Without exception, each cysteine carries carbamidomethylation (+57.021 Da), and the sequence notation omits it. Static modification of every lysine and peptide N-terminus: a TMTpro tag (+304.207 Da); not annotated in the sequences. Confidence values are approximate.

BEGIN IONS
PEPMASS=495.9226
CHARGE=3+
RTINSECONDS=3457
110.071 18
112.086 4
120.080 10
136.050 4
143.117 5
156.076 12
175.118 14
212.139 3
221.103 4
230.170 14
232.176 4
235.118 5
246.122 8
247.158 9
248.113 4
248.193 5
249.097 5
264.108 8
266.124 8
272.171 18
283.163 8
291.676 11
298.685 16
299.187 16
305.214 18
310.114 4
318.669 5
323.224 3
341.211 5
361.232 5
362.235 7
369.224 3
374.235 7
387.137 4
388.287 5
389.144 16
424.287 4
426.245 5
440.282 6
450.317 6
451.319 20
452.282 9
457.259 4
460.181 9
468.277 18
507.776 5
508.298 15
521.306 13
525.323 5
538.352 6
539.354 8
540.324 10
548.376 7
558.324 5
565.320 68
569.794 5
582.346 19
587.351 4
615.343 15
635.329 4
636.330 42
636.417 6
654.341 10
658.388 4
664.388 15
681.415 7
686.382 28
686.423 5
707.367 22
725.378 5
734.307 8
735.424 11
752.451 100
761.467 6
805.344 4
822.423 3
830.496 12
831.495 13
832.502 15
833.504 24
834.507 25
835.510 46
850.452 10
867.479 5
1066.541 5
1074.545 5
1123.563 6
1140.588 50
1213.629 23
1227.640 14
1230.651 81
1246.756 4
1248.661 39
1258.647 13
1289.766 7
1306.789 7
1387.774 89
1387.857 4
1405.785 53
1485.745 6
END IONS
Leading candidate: S(+79.97)FDAVGPRPR
Probability: 0.99
Other candidates: none
PTMs: phosphorylation on S1
Molecular formula: C56[13C]7H102N17[15N]2O20P
Theoretical neutral mass: 1484.7462 Da
Share of listed intensity explained: 32%
Protein's organism: Mus musculus
Order taken from the database: P7-R8
Explained peaks: Imm-R-NH3 at 112.086, Imm-F at 120.080, y1 at 175.118, y2 at 272.171, y5-NH3++ at 283.163, y5++ at 291.676, tag ion at 305.214, y6++ at 341.211, y9++ at 507.776, y4-NH3 at 508.298, b2-H3PO4 at 521.306, y4 at 525.323, y5-NH3 at 565.320, y5 at 582.346, b3-H3PO4 at 636.330, y6-NH3 at 664.388, y6 at 681.415, b4-H3PO4 at 707.367, b3 at 734.307, y7-NH3 at 735.424, y7 at 752.451, b4 at 805.344, y8-NH3 at 850.452, y8 at 867.479, parent at 1485.745

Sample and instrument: The sample was taken from Mus musculus. Conditions of this sample: material: chondrocytes; extract: phosphopeptide enriched (Fe-NTA); fraction: 05. Peptides were produced with trypsin as the protease. What were the spectra measured on? Orbitrap Fusion Lumos.